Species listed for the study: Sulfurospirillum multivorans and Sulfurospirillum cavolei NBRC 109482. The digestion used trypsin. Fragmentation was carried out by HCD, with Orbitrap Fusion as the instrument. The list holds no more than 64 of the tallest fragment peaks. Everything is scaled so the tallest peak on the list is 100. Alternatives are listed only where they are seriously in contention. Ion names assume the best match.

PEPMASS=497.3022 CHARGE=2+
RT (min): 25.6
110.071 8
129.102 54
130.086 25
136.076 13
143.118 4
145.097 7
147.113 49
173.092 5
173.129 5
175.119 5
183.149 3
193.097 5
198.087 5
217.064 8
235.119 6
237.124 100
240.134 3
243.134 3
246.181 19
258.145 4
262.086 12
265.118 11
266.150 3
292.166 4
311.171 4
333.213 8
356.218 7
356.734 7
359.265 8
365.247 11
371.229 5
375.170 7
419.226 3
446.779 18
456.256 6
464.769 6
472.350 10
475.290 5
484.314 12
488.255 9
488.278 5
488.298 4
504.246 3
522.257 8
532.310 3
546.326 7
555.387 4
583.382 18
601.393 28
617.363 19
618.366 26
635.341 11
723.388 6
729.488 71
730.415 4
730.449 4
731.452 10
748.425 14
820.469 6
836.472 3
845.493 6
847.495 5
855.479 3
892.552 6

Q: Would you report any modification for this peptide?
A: None to report.

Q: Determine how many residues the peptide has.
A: 8 residues.

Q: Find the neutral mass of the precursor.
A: That works out to 992.590 Da: (m/z − 1.00728) × 2.

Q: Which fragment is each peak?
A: 237.124 = a(2) | 729.488 = y(6) | 129.102 = y(1)-H2O | 147.113 = y(1) | 601.393 = y(5) | 130.086 = y(1)-NH3 | 246.181 = y(2) | 583.382 = y(5)-H2O | 446.779 = y(7) 2+ | 748.425 = b(6) | 136.076 = immonium Y | 484.314 = internal KEIL | 365.247 = y(6) 2+ | 635.341 = b(5) | 265.118 = b(2) | 472.350 = y(4) | 522.257 = b(4) | 359.265 = y(3) | 356.218 = internal EIL | 356.734 = y(6)-NH3 2+ | 892.552 = y(7) | 847.495 = b(7) | 371.229 = internal KEI | 488.298 = prec-H2O 2+ | 292.166 = internal YK | 730.415 = b(6)-H2O | 258.145 = internal KE | 240.134 = internal KE-H2O | 243.134 = internal EI | 504.246 = b(4)-H2O

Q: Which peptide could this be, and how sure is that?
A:
1) TYKEILVK (99%)
Probably mixed in: M[+15.9949]NIANVSVK (2+, m/z 496.27): 262.086 = b(2) | 333.213 = y(3) | 375.170 = b(3) | 546.326 = y(5) | 617.363 = y(6) | 730.449 = y(7)